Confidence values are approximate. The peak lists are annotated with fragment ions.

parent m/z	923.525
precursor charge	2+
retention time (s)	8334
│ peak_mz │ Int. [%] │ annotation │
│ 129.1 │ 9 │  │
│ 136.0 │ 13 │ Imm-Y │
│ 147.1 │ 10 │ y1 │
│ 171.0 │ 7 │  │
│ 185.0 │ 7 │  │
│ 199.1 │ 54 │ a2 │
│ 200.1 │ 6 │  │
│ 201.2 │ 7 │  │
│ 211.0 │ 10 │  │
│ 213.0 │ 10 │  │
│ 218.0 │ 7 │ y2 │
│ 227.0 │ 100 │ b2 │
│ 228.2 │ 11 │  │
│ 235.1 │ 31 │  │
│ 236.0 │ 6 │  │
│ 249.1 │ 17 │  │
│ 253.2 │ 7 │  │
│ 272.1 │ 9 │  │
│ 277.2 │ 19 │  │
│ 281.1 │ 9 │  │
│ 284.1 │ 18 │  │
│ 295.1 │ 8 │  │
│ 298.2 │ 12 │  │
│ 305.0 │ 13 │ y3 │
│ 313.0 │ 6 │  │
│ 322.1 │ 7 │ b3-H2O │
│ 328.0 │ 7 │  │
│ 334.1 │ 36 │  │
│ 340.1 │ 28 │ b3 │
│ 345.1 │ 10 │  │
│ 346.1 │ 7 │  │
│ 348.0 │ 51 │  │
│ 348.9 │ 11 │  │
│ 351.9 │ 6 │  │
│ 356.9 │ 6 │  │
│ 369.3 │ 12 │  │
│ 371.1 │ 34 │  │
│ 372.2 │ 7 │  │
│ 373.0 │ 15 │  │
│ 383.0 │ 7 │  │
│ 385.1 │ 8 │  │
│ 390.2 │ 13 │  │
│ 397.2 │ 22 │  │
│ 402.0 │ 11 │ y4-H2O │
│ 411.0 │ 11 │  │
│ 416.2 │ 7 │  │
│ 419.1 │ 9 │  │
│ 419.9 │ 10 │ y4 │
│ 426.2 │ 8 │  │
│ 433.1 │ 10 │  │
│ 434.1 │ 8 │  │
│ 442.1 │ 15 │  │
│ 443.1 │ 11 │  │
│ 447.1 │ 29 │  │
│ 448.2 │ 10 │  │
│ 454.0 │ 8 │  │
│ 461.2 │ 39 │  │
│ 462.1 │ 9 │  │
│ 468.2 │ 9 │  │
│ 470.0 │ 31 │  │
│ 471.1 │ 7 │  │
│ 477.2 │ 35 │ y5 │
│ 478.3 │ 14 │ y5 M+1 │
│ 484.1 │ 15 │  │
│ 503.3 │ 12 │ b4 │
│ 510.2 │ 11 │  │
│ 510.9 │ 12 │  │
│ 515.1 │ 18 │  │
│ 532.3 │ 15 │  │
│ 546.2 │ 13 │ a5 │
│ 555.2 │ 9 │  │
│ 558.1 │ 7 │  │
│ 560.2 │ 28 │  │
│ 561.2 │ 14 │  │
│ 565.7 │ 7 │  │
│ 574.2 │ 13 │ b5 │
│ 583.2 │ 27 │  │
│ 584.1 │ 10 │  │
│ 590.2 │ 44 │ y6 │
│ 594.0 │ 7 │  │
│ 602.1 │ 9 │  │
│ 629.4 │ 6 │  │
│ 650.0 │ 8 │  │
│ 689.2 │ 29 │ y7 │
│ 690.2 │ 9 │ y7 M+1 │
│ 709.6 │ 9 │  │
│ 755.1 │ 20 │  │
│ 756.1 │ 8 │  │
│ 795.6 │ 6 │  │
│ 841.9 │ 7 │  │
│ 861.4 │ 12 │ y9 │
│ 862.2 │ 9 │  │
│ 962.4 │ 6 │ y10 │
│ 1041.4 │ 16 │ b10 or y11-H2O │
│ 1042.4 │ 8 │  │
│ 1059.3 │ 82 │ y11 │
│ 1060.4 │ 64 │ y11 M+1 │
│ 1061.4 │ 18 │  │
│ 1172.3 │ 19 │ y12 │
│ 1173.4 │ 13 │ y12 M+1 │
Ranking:
1. LLIYAVLPTGDVIGDSAK isolated at M+1: 0.90
Chemical formula: C85H141N19O26; Backbone bonds with an ion: 15 of 17; Measured neutral mass: 1845.035 Da (M+1 peak)

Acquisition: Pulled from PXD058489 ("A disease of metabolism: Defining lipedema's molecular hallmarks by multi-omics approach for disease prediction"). The sample was sourced from Homo sapiens. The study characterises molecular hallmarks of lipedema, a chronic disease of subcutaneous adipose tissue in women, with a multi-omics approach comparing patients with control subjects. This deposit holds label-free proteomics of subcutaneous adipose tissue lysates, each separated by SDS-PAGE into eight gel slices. The protease here was trypsin. What were the spectra measured on? Orbitrap Fusion Lumos. Fragment m/z values are accurate only to about 0.5.